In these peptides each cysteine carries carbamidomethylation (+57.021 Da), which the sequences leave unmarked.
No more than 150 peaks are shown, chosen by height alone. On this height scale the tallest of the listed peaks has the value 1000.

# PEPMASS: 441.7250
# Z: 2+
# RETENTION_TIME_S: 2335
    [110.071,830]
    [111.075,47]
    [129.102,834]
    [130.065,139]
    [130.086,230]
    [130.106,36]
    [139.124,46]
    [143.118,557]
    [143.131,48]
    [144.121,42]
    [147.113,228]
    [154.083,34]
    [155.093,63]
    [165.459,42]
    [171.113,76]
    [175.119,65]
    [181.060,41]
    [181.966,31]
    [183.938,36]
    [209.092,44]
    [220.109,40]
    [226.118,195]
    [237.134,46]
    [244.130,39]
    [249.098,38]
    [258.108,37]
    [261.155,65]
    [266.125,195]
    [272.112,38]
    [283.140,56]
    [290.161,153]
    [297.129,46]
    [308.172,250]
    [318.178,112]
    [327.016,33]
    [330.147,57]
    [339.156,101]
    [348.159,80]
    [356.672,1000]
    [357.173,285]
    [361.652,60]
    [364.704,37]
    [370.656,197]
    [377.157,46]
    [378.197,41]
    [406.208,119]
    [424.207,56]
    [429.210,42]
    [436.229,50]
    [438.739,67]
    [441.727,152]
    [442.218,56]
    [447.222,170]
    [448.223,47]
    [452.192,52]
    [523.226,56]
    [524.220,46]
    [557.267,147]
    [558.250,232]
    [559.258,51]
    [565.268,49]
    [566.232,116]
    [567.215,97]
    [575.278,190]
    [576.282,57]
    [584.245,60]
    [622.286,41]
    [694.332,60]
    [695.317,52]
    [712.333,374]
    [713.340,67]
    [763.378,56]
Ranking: {"AVHQEGNK": "confident"}
Mods: none
Theoretical neutral mass: 881.4355 Da
Explained intensity: 77%
Backbone bonds with an ion: 7 of 7
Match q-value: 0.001
Peptide ends: one end was not made by the enzyme
Order not shown by the fragments: none
Interpreted peaks: 110.07 imm H | 111.08 imm H isotope | 129.10 y1-H2O | 130.09 y1-NH3 | 130.11 y1-H2O isotope | 143.12 a2 | 144.12 a2 isotope | 147.11 y1 | 171.11 b2 | 237.13 int. VH | 244.13 y2-NH3 | 258.11 int. QE | 261.16 y2 | 266.13 int. HQ | 283.14 b5++ | 290.16 b3-H2O | 308.17 b3 | 318.18 y3 | 348.16 y6-NH3++ | 356.67 y6++ | 357.17 y6++ isotope | 406.21 y7++ | 429.21 y4-H2O | 436.23 b4 | 441.73 p++ | 447.22 y4 | 448.22 y4 isotope | 452.19 int. HQEG | 557.27 y5-H2O | 558.25 y5-NH3 | 559.26 y5-NH3 isotope | 565.27 b5 | 575.28 y5 | 576.28 y5 isotope | 622.29 b6 | 694.33 y6-H2O | 695.32 y6-NH3 | 712.33 y6 | 713.34 y6 isotope

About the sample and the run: Digested with trypsin. Fragmentation = HCD.